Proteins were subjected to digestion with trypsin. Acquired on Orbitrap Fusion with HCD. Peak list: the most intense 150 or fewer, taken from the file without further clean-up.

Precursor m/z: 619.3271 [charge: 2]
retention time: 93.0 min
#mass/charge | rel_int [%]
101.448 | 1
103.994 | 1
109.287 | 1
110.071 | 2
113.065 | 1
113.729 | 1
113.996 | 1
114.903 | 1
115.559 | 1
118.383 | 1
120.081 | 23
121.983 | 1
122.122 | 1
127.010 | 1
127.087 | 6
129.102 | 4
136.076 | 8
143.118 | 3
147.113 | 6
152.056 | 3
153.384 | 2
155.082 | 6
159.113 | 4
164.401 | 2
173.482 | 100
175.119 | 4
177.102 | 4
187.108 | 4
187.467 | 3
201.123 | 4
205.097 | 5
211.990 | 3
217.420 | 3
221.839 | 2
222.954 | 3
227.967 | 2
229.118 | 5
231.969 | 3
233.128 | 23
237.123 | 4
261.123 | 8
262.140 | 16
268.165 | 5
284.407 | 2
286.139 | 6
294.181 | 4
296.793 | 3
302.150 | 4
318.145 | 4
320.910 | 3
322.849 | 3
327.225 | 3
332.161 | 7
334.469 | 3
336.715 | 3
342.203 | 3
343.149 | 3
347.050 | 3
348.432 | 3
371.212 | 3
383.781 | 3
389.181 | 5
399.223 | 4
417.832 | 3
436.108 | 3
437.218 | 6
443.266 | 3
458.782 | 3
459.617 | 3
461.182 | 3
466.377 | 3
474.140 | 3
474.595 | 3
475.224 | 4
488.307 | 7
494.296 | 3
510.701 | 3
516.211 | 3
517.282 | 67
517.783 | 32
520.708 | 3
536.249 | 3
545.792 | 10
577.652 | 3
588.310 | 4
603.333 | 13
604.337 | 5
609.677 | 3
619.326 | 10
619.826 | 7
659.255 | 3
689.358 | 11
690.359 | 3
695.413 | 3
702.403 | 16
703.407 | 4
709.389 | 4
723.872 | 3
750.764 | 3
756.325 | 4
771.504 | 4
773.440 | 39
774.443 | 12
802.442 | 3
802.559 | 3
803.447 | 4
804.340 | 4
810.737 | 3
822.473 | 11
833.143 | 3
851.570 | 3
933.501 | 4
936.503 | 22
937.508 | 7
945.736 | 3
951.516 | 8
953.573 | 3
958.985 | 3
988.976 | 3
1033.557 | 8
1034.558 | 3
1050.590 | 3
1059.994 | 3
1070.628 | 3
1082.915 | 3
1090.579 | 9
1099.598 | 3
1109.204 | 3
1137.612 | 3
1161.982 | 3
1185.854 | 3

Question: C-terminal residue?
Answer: Lysine, symbol K.

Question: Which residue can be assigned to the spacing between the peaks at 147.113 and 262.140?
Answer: The spacing comes out at 115.027. That corresponds to aspartate (D), residue mass 115.027.

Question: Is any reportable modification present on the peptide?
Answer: Modifications to report: none.

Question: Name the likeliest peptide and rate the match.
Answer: FGPYAVDLIDK
Probability: 99%

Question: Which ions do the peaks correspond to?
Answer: 120.081 immonium F, 129.102 y1-H2O, 136.076 immonium Y, 147.113 y1, 177.102 a2, 205.097 b2, 262.140 y2, 286.139 internal AVD, 302.150 b3, 318.145 internal GPY, 332.161 internal PYA, 342.203 internal DLI, 389.181 internal GPYA, 399.223 internal AVDL, 488.307 y4, 517.282 y9^2+, 517.783 y9^2+ 13C, 536.249 b5, 545.792 y10^2+, 603.333 y5, 604.337 y5 13C, 619.326 precursor^2+, 619.826 precursor^2+ 13C, 702.403 y6, 703.407 y6 13C, 773.440 y7, 774.443 y7 13C, 936.503 y8, 937.508 y8 13C, 1033.557 y9, 1034.558 y9 13C, 1090.579 y10

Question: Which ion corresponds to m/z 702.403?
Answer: Peak m/z 702.403 -> y6: the last 6 residues (VDLIDK), charge 1+.

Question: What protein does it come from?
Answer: Uncharacterized protein (CHLRE_16g669800v5, A0A2K3CUB1), residues 315 to 325.

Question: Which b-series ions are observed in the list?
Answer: b2, b3 and b5.